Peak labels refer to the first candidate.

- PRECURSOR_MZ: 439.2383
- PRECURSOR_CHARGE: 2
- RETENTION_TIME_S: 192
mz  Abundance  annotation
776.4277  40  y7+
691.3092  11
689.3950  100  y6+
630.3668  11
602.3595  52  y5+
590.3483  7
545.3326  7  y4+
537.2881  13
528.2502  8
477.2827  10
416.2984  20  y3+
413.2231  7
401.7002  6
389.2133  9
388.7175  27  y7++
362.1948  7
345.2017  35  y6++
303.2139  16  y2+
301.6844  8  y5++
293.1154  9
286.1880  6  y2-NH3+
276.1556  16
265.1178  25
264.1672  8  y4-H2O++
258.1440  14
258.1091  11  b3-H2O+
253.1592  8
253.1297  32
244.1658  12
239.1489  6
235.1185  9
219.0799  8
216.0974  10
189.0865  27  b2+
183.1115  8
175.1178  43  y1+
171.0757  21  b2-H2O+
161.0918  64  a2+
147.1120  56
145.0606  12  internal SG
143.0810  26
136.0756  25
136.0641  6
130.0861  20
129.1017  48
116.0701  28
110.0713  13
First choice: TSSGEIKR
Reliability: secure, 99%
Mods: none; Intensity explained: 51%; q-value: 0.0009; Measured neutral mass: 876.462 Da

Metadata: Material from Homo sapiens was analysed. Sample details: strain: A549; material: cell lysate immunoprecipitate; genotype: FGFR3 overexpression; extract: anti-FLAG immunoprecipitation. Protease for the digest: trypsin. Which instrument and fragmentation? Orbitrap Exploris 480 and HCD.